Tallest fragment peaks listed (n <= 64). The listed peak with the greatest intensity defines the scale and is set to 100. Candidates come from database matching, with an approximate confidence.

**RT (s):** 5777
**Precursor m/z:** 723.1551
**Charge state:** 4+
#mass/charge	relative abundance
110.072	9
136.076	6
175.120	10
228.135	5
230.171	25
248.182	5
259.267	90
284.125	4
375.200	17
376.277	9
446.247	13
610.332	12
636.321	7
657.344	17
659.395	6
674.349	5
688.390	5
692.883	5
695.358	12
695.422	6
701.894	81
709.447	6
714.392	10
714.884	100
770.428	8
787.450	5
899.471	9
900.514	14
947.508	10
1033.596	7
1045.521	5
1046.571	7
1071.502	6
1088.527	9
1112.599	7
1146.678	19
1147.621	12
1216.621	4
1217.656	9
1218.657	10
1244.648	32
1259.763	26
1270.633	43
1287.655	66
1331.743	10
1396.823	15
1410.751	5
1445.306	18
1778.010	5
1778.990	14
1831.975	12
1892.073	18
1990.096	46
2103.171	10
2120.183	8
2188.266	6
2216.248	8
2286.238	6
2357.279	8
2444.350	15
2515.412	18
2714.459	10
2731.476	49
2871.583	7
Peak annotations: no ion series assigned
ID: none found

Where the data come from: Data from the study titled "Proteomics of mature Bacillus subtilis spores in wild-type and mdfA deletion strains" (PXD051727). The sample material stems from Bacillus subtilis PY79. Sample details: strain: PY79; material: mature spores; extract: high pH reversed-phase peptide fraction; fraction: 4. Digested with trypsin. Which instrument? Orbitrap Fusion.